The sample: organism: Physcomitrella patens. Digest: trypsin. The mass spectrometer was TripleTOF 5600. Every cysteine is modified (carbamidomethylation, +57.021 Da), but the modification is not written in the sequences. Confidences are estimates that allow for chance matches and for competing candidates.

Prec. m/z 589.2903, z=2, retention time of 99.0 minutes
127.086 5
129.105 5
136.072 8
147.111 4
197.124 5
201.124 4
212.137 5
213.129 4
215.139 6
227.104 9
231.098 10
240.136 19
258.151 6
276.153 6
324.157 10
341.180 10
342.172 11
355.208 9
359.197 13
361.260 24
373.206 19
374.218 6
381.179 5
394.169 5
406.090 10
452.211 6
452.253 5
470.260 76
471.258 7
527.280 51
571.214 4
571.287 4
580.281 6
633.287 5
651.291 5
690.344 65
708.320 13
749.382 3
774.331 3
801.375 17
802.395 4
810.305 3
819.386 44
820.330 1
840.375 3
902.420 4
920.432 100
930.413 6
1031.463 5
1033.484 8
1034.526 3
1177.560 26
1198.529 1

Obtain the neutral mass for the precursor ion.
First m/z − 1.00728, then × 2: 1176.566 Da.

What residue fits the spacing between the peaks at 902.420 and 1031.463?
The observed gap, 129.043, agrees with the residue mass of glutamate (E), 129.043.

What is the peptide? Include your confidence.
GSITEYGPPEK
Confidence: 0.99

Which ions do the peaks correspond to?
[(147.111, "y1"), (276.153, "y2"), (373.206, "y3"), (470.260, "y4"), (527.280, "y5"), (690.344, "y6"), (819.386, "y7"), (920.432, "y8"), (359.197, "b4"), (651.291, "b6"), (708.320, "b7"), (902.420, "b9"), (1031.463, "b10"), (452.253, "y4-H2O"), (801.375, "y7-H2O"), (452.211, "y8-NH3 2+"), (240.136, "b3-H2O"), (341.180, "b4-H2O"), (633.287, "b6-H2O"), (580.281, "precursor-H2O 2+"), (201.124, "SI internal"), (215.139, "IT internal"), (227.104, "PE internal"), (231.098, "TE internal")]

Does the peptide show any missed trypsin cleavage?
None.

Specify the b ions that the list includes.
b4, b6, b7, b9 and b10.

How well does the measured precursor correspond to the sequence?
Using the theoretical m/z of 589.2904, one obtains an error of -0.2 ppm.

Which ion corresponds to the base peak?
That peak, m/z 920.432, is y8: the last 8 residues (TEYGPPEK), charge 1+.